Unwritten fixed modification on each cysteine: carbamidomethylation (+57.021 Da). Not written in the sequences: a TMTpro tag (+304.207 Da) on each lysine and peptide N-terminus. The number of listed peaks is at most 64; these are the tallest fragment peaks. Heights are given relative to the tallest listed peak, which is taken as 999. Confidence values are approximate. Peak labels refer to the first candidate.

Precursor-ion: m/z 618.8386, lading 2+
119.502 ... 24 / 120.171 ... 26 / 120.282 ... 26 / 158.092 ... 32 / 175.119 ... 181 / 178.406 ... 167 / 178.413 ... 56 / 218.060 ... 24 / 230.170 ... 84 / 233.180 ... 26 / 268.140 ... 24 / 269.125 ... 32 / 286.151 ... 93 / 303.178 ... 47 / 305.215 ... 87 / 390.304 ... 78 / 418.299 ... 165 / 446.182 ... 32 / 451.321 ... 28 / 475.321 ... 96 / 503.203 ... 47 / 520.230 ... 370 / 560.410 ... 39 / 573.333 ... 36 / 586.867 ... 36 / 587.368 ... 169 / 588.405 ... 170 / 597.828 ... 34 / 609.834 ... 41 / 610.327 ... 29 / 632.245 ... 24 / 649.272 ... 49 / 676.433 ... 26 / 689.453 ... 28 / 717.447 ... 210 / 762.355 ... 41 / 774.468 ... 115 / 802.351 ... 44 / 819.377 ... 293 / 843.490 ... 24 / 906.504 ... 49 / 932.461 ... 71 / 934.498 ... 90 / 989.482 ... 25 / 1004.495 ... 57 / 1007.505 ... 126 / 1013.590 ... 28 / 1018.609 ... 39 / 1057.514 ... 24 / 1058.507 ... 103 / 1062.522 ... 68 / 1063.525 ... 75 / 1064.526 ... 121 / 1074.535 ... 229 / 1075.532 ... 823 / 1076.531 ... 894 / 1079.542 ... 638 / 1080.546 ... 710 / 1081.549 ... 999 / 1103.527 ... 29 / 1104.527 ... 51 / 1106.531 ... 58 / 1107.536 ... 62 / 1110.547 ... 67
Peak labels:
| m/z | ion |
|---|---|
| 175.119 | y1 |
| 303.178 | y2 |
| 520.230 | y4 |
| 649.272 | y5 |
| 762.355 | y6 |
| 819.377 | y7 |
| 418.299 | b1 |
| 475.321 | b2 |
| 588.405 | b3 |
| 717.447 | b4 |
| 774.468 | b5 |
| 934.498 | b6 |
| 158.092 | y1-17 |
| 286.151 | y2-17 |
| 446.182 | y3-17 |
| 503.203 | y4-17 |
| 632.245 | y5-17 |
| 802.351 | y7-17 |
| 390.304 | a1 |
| 560.410 | a3 |
| 689.453 | a4 |
| 906.504 | a6 |
| 609.834 | p-18^2 |
| 610.327 | p-17^2 |
| 305.215 | tag ion |
Suggested sequence: LGLEGCQR
Match probability: 99%
Modifications: only the fixed ones | Formula: C45[13C]7H90N14[15N]2O16S | Theoretical neutral mass: 1235.6617 Da | Protein: Exosome complex component MTR3 (EXOSC6, Q5RKV6) | Location: 243-250 | Residues the ladder does not order: none

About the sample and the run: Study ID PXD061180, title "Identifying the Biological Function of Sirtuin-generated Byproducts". The origin of the sample is Homo sapiens. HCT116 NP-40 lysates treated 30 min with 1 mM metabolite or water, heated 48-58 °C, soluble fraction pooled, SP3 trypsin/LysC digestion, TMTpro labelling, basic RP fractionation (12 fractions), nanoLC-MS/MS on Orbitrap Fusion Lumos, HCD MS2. Conditions of this sample: strain: HCT116; material: cell lysate; extract: soluble fraction after 48-58 °C heat gradient; multiplexed treatments: water control, O-acetyl-ADP-ribose, ADP-ribose, nicotinamide, NAD, AMP (1 mM each). Digested with trypsin. Instrument used: Orbitrap Fusion Lumos. Fragmentation used: HCD.